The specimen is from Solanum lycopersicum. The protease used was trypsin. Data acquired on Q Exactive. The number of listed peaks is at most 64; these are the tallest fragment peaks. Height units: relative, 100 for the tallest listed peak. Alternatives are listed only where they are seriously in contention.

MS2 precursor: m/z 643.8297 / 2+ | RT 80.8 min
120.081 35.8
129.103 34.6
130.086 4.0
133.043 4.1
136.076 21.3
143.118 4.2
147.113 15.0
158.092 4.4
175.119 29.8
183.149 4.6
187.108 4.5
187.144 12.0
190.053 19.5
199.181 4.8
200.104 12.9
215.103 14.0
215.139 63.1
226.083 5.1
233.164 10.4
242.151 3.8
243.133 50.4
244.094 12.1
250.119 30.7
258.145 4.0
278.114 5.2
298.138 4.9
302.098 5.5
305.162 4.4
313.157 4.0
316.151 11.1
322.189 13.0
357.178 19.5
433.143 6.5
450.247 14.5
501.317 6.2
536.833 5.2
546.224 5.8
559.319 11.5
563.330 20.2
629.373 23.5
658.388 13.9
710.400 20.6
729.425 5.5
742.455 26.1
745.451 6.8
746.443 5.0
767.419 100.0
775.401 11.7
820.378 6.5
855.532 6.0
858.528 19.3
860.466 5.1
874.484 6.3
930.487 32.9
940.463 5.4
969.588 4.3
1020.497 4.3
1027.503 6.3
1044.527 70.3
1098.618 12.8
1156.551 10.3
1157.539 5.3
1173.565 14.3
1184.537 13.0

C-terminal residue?
It is arginine (R).

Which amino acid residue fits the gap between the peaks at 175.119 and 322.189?
The interval measures 147.070 and matches phenylalanine (F), residue mass 147.068.

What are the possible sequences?
LENYGFLQFR, probability 0.99

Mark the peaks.
| m/z | ion |
|---|---|
| 767.419 | y6 |
| 1044.527 | y8 |
| 215.139 | a2 |
| 243.133 | b2 |
| 120.081 | imm F |
| 930.487 | y7 |
| 250.119 | internal NY-CO |
| 175.119 | y1 |
| 136.076 | imm Y |
| 710.400 | y5 |
| 563.330 | y4 |
| 357.178 | b3 |
| 450.247 | y3 |
| 1173.565 | y9 |
| 322.189 | y2 |
| 244.094 | internal EN |
| 1156.551 | y9-NH3 |
| 1027.503 | y8-NH3 |
| 278.114 | internal NY |
| 226.083 | internal EN-H2O |
| 158.092 | y1-NH3 |
| 305.162 | y2-NH3 |
| 242.151 | internal LQ |

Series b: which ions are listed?
b2 and b3.

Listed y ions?
y1, y2, y3, y4, y5, y6, y7, y8 and y9.

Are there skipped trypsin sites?
None present.

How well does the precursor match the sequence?
The error is -0.5 ppm relative to the theoretical m/z of 643.8300.